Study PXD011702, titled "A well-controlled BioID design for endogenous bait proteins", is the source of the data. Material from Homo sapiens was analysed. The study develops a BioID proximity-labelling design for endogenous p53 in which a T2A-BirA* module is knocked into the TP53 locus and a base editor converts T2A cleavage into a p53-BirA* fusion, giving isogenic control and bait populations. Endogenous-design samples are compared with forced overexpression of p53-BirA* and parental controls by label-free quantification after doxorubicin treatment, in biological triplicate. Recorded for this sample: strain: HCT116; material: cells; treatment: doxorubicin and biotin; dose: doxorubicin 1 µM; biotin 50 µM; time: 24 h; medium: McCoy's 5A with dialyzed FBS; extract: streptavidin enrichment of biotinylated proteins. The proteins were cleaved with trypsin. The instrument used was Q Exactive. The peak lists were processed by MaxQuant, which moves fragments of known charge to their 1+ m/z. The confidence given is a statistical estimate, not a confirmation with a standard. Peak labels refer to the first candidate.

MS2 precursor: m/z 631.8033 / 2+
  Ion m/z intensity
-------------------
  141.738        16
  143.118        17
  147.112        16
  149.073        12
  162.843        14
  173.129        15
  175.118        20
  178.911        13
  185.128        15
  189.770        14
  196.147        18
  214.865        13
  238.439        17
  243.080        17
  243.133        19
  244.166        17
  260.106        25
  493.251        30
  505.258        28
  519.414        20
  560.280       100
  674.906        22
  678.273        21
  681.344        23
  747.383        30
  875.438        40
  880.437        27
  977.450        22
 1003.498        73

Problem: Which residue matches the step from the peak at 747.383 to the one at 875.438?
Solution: They sit 128.055 apart, and that matches glutamine (Q) (residue mass 128.059).

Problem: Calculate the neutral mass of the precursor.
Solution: It comes to 1261.592 Da, via (m/z − 1.00728) × 2.

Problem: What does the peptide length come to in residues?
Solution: 10 residues in total.

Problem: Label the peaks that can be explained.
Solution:
175.118 → y1
243.080 → b2-NH3
260.106 → b2
493.251 → y8-H2O++
505.258 → y4
747.383 → y6
875.438 → y7
1003.498 → y8

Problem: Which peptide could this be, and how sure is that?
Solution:
1. MQQQELAQMR (0.99)

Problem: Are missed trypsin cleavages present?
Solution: None present.

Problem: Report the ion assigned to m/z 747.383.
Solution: m/z 747.383 corresponds to y6, i.e. the last 6 residues (ELAQMR), charge 1+.

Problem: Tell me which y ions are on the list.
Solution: y1, y4, y6, y7 and y8.